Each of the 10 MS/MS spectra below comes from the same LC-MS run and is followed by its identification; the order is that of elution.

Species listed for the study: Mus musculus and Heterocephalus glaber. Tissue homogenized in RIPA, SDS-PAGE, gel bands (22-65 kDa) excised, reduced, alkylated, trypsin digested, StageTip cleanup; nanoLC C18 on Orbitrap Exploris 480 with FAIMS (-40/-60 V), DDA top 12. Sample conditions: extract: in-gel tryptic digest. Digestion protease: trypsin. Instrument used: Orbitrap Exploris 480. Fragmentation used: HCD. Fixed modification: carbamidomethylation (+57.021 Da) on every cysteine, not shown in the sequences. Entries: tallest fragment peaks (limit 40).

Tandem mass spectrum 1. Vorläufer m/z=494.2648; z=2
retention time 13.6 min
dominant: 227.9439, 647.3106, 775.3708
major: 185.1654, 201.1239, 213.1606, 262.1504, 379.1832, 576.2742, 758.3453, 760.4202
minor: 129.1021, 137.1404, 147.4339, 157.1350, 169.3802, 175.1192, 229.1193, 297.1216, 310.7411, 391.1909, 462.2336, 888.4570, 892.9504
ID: VLQANAESR - high
Labelled peaks:
| m/z | ion |
|---|---|
| 175.1192 | y1 |
| 262.1504 | y2 |
| 391.1909 | y3 |
| 462.2336 | y4 |
| 576.2742 | y5 |
| 647.3106 | y6 |
| 775.3708 | y7 |
| 888.4570 | y8 |
| 213.1606 | b2 |
| 758.3453 | y7-NH3 |
| 379.1832 | y7-H2O++ |
| 185.1654 | a2 |

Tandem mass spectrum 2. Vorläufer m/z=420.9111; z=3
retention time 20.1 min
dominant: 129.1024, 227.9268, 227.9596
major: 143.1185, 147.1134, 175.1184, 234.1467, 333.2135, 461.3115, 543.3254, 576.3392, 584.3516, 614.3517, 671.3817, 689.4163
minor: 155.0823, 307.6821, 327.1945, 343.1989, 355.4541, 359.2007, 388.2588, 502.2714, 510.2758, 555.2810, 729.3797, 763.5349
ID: KIDTNLDKVSK - high
Labelled peaks:
| m/z | ion |
|---|---|
| 147.1134 | y1 |
| 234.1467 | y2 |
| 333.2135 | y3 |
| 461.3115 | y4 |
| 576.3392 | y5 |
| 689.4163 | y6 |
| 510.2758 | y9++ |
| 343.1989 | b6++ |
| 129.1024 | y1-H2O |
| 555.2810 | b5-NH3 |

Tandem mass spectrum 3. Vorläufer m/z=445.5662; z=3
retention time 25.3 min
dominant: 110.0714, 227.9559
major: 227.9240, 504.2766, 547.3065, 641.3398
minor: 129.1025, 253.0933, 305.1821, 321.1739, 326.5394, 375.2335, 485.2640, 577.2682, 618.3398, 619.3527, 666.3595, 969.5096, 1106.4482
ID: HDIGATVHELSR - fairly high
Labelled peaks:
| m/z | ion |
|---|---|
| 375.2335 | y3 |
| 504.2766 | y4 |
| 641.3398 | y5 |
| 321.1739 | y5++ |
| 969.5096 | y9 |
| 485.2640 | y9++ |
| 253.0933 | b2 |
| 577.2682 | b6-H2O |
| 110.0714 | immonium H |

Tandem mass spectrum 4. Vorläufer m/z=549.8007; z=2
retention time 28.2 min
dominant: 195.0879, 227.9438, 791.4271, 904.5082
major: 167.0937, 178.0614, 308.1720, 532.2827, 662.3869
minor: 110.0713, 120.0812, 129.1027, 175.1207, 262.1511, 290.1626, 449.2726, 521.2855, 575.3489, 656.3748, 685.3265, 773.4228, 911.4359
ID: GHLESSLLSR - high
Labelled peaks:
| m/z | ion |
|---|---|
| 175.1207 | y1 |
| 262.1511 | y2 |
| 575.3489 | y5 |
| 662.3869 | y6 |
| 791.4271 | y7 |
| 904.5082 | y8 |
| 521.2855 | y9++ |
| 195.0879 | b2 |
| 308.1720 | b3 |
| 773.4228 | y7-H2O |
| 290.1626 | b3-H2O |
| 167.0937 | a2 |
| 110.0713 | immonium H |

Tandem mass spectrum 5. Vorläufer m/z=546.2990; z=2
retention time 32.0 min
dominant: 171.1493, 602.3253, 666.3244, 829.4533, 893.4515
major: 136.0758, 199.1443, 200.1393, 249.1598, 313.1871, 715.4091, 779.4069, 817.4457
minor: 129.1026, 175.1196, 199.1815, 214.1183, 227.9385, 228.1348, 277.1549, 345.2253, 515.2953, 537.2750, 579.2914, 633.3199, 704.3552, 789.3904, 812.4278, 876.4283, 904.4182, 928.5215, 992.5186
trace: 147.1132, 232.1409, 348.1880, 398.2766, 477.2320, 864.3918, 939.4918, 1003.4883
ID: VVNISSM(+15.99)LGR - high
Labelled peaks:
| m/z | ion |
|---|---|
| 175.1196 | y1 |
| 232.1409 | y2 |
| 345.2253 | y3 |
| 579.2914 | y5 |
| 666.3244 | y6 |
| 779.4069 | y7 |
| 893.4515 | y8 |
| 992.5186 | y9 |
| 199.1443 | b2 |
| 313.1871 | b3 |
| 515.2953 | y5-CH4SO |
| 602.3253 | y6-CH4SO |
| 715.4091 | y7-CH4SO |
| 829.4533 | y8-CH4SO |
| 876.4283 | y8-NH3 |
| 928.5215 | y9-CH4SO |
| 171.1493 | a2 |
| 200.1393 | internal-NI-CO |
| 214.1183 | internal-VN |
| 228.1348 | internal-NI |

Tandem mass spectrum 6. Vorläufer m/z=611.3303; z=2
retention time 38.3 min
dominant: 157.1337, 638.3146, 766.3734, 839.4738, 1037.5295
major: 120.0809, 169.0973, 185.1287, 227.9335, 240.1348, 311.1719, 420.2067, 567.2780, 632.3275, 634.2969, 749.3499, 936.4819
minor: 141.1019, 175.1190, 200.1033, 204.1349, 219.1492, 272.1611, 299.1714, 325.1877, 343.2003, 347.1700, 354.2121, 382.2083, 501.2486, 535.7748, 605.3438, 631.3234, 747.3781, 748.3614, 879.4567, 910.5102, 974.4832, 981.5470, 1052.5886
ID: AITGIQAFSEGK - high
Labelled peaks:
| m/z | ion |
|---|---|
| 204.1349 | y2 |
| 420.2067 | y4 |
| 567.2780 | y5 |
| 638.3146 | y6 |
| 766.3734 | y7 |
| 879.4567 | y8 |
| 936.4819 | y9 |
| 1037.5295 | y10 |
| 185.1287 | b2 |
| 343.2003 | b4 |
| 748.3614 | y7-H2O |
| 749.3499 | y7-NH3 |
| 325.1877 | b4-H2O |
| 157.1337 | a2 |
| 200.1033 | internal-QA |
| 272.1611 | internal-ITG |
| 299.1714 | internal-GIQ |
| 347.1700 | internal-QAF |
| 120.0809 | immonium F |

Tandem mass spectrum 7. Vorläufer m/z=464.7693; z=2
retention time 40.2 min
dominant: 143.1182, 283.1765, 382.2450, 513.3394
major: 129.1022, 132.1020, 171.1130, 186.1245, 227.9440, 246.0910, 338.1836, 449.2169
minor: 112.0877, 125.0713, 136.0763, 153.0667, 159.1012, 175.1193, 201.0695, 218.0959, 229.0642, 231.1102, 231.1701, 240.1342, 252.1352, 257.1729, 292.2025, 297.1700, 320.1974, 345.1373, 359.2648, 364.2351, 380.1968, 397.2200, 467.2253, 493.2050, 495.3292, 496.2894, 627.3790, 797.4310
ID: GLMNPGKVL - high
Labelled peaks:
| m/z | ion |
|---|---|
| 132.1020 | y1 |
| 231.1701 | y2 |
| 359.2648 | y3 |
| 513.3394 | y5 |
| 257.1729 | y5++ |
| 627.3790 | y6 |
| 171.1130 | b2 |
| 797.4310 | b8 |
| 143.1182 | a2 |
| 283.1765 | internal-PGK |
| 382.2450 | internal-PGKV |
| 397.2200 | internal-NPGK |

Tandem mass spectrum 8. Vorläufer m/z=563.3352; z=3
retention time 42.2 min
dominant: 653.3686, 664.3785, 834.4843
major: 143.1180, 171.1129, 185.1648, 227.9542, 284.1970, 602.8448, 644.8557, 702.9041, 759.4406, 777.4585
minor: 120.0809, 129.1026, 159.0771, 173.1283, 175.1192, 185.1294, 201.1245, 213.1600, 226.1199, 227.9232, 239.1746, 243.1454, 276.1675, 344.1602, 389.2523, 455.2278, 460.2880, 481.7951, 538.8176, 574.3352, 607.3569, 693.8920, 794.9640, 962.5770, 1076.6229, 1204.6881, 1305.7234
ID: VALVTGANKGIGFAITR - high
Labelled peaks:
| m/z | ion |
|---|---|
| 175.1192 | y1 |
| 276.1675 | y2 |
| 389.2523 | y3 |
| 460.2880 | y4 |
| 607.3569 | y5 |
| 664.3785 | y6 |
| 777.4585 | y7 |
| 834.4843 | y8 |
| 962.5770 | y9 |
| 481.7951 | y9++ |
| 1076.6229 | y10 |
| 538.8176 | y10++ |
| 574.3352 | y11++ |
| 1204.6881 | y12 |
| 602.8448 | y12++ |
| 1305.7234 | y13 |
| 653.3686 | y13++ |
| 702.9041 | y14++ |
| 759.4406 | y15++ |
| 794.9640 | y16++ |
| 171.1129 | b2 |
| 284.1970 | b3 |
| 644.8557 | y13-NH3++ |
| 693.8920 | y14-H2O++ |
| 143.1180 | a2 |
| 159.0771 | internal-TG |
| 173.1283 | internal-VT-CO |
| 185.1294 | internal-AL |
| 185.1648 | internal-LV-CO |
| 201.1245 | internal-VT |
| 213.1600 | internal-LV |
| 243.1454 | internal-NK |
| 120.0809 | immonium F |

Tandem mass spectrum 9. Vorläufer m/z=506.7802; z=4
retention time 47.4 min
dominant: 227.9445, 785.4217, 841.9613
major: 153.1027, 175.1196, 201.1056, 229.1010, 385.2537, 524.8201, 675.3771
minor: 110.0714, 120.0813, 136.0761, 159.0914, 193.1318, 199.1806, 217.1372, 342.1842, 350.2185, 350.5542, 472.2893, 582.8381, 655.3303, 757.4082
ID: PMILGYWDLRGISHPIR - fairly high
Labelled peaks:
| m/z | ion |
|---|---|
| 175.1196 | y1 |
| 385.2537 | y3 |
| 193.1318 | y3++ |
| 524.8201 | y9++ |
| 350.2185 | y9+++ |
| 675.3771 | y11++ |
| 785.4217 | y13++ |
| 841.9613 | y14++ |
| 229.1010 | b2 |
| 342.1842 | b3 |
| 201.1056 | a2 |
| 110.0714 | immonium H |
| 136.0761 | immonium Y |
| 159.0914 | immonium W |

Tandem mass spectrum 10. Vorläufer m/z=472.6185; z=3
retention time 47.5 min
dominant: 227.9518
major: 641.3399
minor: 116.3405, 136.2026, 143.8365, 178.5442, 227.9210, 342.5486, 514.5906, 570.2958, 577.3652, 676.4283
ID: QRDGIAVVGIFLK - fairly high
Labelled peaks:
| m/z | ion |
|---|---|
| 577.3652 | y5 |
| 676.4283 | y6 |
| 570.2958 | b5 |
| 641.3399 | b6 |